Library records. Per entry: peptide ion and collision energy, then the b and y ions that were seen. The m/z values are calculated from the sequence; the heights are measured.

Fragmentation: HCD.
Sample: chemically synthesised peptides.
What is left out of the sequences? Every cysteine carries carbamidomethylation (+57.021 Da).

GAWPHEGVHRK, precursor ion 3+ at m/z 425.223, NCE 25
129.066 [56] [b2] / 303.214 [21] [y2]
315.145 [29] [b3] / 431.736 [234] [y7^2]
480.262 [1000] [y8^2] / 573.302 [257] [y9^2]
596.363 [42] [y5] / 725.405 [40] [y6]

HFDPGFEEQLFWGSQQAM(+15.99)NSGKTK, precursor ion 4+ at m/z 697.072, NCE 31
147.113 [118] [y1] / 248.160 [119] [y2]
285.135 [125] [b2] / 351.156 [76] [b6^2]
400.162 [381] [b3] / 415.677 [188] [b7^2]
433.277 [50] [y4] / 480.198 [155] [b8^2]
520.309 [50] [y5] / 529.252 [52] [y14^3]
554.236 [589] [b5] / 554.774 [42] [y10^2]
598.290 [151] [y11^2] / 600.770 [108] [b10^2]
626.801 [764] [y12^2] / 634.352 [101] [y6]
674.304 [50] [b11^2] / 701.304 [747] [b6]
719.841 [894] [y13^2] / 781.387 [112] [y7]
793.375 [1000] [y14^2] / 830.347 [551] [b7]
849.917 [406] [y15^2] / 852.424 [167] [y8]
913.946 [92] [y16^2] / 959.389 [165] [b8]
978.468 [109] [y17^2] / 980.483 [97] [y9]
1087.448 [458] [b9] / 1200.532 [119] [b10]
1252.595 [128] [y12] / 1347.600 [63] [b11]

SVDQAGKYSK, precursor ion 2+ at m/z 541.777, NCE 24
147.113 [243] [y1] / 187.108 [556] [b2]
234.145 [149] [y2] / 302.135 [193] [b3]
430.193 [91] [b4] / 448.727 [943] [y8^2]
498.261 [128] [y9^2] / 501.230 [120] [b5]
582.325 [357] [y5] / 653.362 [311] [y6]
781.420 [219] [y7] / 849.410 [132] [b8]
896.447 [1000] [y8] / 936.442 [125] [b9]